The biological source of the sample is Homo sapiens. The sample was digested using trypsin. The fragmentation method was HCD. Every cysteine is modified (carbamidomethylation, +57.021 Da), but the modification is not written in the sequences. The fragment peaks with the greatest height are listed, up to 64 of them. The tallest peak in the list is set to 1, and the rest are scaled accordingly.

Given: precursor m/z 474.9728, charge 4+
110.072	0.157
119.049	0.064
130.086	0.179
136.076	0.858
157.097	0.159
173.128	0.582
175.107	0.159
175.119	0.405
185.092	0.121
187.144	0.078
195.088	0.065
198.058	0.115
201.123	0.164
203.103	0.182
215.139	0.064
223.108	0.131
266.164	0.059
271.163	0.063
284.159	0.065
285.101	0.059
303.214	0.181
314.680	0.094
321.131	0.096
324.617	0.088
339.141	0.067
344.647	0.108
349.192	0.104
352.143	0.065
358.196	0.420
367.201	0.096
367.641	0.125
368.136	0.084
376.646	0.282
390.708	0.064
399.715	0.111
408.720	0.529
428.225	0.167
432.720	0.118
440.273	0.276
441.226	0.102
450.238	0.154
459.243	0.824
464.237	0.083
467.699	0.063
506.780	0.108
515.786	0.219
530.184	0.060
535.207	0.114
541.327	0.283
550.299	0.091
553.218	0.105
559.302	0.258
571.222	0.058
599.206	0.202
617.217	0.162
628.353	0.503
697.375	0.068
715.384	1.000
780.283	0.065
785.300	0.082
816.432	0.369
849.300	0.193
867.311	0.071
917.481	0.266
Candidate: M[+15.9949]MHGGSYSLTTSSTHKR
Chance of being right: 0.60
Other possibilities: MM[+15.9949]HGGSYSLTTSSTHKR 0.35
Protein's organism: Homo sapiens
Precursor neutral mass: 1895.862 Da
Explained peaks for the leading candidate: 110.072 -> Imm-H, 136.076 -> Imm-Y, 173.128 -> internal-SL-CO, 175.107 -> internal-TT-CO, 175.119 -> y1, 185.092 -> internal-TT-H2O, 187.144 -> internal-LT-CO, 195.088 -> internal-HG, 201.123 -> internal-SL, 203.103 -> internal-TT, 215.139 -> internal-LT, 266.164 -> internal-HK, 271.163 -> y4²⁺, 303.214 -> y2, 314.680 -> y5²⁺, 339.141 -> internal-HGGS, 349.192 -> y6-H2O²⁺, 352.143 -> b3-CH4SO, 358.196 -> y6²⁺, 399.715 -> y7-H2O²⁺, 408.720 -> y7²⁺, 440.273 -> y3, 450.238 -> y8-H2O²⁺, 459.243 -> y8²⁺, 506.780 -> y9-H2O²⁺, 515.786 -> y9²⁺, 530.184 -> b5, 550.299 -> y10-H2O²⁺, 553.218 -> b6-CH4SO, 559.302 -> y10²⁺, 599.206 -> b6-H2O, 617.217 -> b6, 628.353 -> y5, 697.375 -> y6-H2O, 715.384 -> y6, 780.283 -> b7, 816.432 -> y7, 849.300 -> b8-H2O, 867.311 -> b8, 917.481 -> y8